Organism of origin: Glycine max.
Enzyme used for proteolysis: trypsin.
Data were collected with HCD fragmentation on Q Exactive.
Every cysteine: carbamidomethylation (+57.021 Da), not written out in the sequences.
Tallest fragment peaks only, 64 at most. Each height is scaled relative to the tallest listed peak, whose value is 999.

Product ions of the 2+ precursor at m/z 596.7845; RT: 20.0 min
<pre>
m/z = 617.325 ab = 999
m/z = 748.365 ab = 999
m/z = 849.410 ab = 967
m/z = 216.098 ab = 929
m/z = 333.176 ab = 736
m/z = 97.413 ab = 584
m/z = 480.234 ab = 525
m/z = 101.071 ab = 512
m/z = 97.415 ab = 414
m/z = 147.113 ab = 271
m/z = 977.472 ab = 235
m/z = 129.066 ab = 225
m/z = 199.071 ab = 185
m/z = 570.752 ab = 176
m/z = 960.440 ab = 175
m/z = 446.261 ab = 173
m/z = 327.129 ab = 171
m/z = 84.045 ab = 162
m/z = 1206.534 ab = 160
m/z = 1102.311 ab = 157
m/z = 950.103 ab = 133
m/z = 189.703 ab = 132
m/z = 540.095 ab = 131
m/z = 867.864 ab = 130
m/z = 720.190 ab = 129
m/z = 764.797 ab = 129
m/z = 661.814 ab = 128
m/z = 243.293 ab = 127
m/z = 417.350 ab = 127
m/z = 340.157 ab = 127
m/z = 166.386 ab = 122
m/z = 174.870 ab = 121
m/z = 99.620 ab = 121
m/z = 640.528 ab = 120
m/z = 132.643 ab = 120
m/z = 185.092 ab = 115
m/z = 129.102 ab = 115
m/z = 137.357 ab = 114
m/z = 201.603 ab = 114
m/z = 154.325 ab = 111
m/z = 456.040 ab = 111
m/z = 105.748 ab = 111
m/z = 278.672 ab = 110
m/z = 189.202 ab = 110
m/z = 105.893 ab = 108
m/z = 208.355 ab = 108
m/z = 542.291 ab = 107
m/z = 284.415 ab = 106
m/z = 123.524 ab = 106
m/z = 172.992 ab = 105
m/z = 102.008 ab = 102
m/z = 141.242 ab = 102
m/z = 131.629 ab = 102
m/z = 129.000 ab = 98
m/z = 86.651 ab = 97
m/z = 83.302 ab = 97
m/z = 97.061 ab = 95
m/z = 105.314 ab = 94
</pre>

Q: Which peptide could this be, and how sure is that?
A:
* TNQTMGNIGEK (confident, 99%)

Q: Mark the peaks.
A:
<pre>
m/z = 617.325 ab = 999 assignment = y_6
m/z = 748.365 ab = 999 assignment = y_7
m/z = 849.410 ab = 967 assignment = y_8
m/z = 216.098 ab = 929 assignment = b_2
m/z = 333.176 ab = 736 assignment = y_3
m/z = 97.413 ab = 584 assignment = n/a
m/z = 480.234 ab = 525 assignment = y_9-H2O++
m/z = 101.071 ab = 512 assignment = imm Q
m/z = 97.415 ab = 414 assignment = n/a
m/z = 147.113 ab = 271 assignment = y_1
m/z = 977.472 ab = 235 assignment = y_9
m/z = 129.066 ab = 225 assignment = n/a
m/z = 199.071 ab = 185 assignment = b_2-NH3
m/z = 570.752 ab = 176 assignment = n/a
m/z = 960.440 ab = 175 assignment = y_9-NH3
m/z = 446.261 ab = 173 assignment = y_4
m/z = 327.129 ab = 171 assignment = b_3-NH3
m/z = 84.045 ab = 162 assignment = imm E-H2O
m/z = 1206.534 ab = 160 assignment = n/a
m/z = 1102.311 ab = 157 assignment = n/a
m/z = 950.103 ab = 133 assignment = n/a
m/z = 189.703 ab = 132 assignment = n/a
m/z = 540.095 ab = 131 assignment = n/a
m/z = 867.864 ab = 130 assignment = n/a
m/z = 720.190 ab = 129 assignment = n/a
m/z = 764.797 ab = 129 assignment = n/a
m/z = 661.814 ab = 128 assignment = n/a
m/z = 243.293 ab = 127 assignment = n/a
m/z = 417.350 ab = 127 assignment = n/a
m/z = 340.157 ab = 127 assignment = n/a
m/z = 166.386 ab = 122 assignment = n/a
m/z = 174.870 ab = 121 assignment = n/a
m/z = 99.620 ab = 121 assignment = n/a
m/z = 640.528 ab = 120 assignment = n/a
m/z = 132.643 ab = 120 assignment = n/a
m/z = 185.092 ab = 115 assignment = n/a
m/z = 129.102 ab = 115 assignment = y_1-H2O
m/z = 137.357 ab = 114 assignment = n/a
m/z = 201.603 ab = 114 assignment = n/a
m/z = 154.325 ab = 111 assignment = n/a
m/z = 456.040 ab = 111 assignment = n/a
m/z = 105.748 ab = 111 assignment = n/a
m/z = 278.672 ab = 110 assignment = n/a
m/z = 189.202 ab = 110 assignment = n/a
m/z = 105.893 ab = 108 assignment = n/a
m/z = 208.355 ab = 108 assignment = n/a
m/z = 542.291 ab = 107 assignment = y_5-H2O
m/z = 284.415 ab = 106 assignment = n/a
m/z = 123.524 ab = 106 assignment = n/a
m/z = 172.992 ab = 105 assignment = n/a
m/z = 102.008 ab = 102 assignment = n/a
m/z = 141.242 ab = 102 assignment = n/a
m/z = 131.629 ab = 102 assignment = n/a
m/z = 129.000 ab = 98 assignment = n/a
m/z = 86.651 ab = 97 assignment = n/a
m/z = 83.302 ab = 97 assignment = n/a
m/z = 97.061 ab = 95 assignment = n/a
m/z = 105.314 ab = 94 assignment = n/a
</pre>

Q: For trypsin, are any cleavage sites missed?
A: No missed sites.